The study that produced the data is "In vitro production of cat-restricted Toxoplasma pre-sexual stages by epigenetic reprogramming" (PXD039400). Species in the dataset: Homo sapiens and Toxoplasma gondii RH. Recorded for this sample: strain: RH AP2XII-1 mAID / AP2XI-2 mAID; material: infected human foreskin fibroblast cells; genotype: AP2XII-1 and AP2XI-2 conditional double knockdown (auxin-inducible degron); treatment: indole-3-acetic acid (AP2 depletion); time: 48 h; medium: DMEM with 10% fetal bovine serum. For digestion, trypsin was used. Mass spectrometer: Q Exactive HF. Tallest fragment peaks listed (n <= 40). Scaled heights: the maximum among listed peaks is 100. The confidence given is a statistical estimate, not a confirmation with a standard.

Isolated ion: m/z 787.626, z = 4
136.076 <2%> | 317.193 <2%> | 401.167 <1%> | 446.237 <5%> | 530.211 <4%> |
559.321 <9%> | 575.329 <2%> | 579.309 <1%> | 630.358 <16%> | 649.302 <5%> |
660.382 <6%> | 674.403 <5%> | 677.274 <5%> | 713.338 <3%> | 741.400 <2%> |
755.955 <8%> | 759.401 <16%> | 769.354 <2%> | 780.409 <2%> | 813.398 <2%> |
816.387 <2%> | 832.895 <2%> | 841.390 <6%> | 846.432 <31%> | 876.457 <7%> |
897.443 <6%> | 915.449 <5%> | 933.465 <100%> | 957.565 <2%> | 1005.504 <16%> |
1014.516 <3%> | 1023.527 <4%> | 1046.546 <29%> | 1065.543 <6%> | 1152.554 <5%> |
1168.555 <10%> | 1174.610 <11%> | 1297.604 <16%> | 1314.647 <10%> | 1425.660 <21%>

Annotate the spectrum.
317.19 y3 +AAR, 446.24 y4 +E, 559.32 y5 +L, 630.36 y6 +A, 759.40 y7 +E, 846.43 y8 +S, 933.47 y9 +S, 1046.55 y10 +I, 1174.61 y11 +Q, 401.17 b4, 530.21 b5 +E, 677.27 b6 +F, 841.39 b16++, 915.45 y9-H2O, 575.33 int PGVAHL, 136.08 immonium Y

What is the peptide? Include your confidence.
ADVDEFPGVAHLVSDEYEQISSEALEAAR
Confidence: high, 99%

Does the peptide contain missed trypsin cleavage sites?
Missed sites: 0.

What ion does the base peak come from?
m/z 933.465 is due to y9, that is, the last 9 residues (SSEALEAAR), charge 1+.

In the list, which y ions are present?
y3, y4, y5, y6, y7, y8, y9, y10 and y11.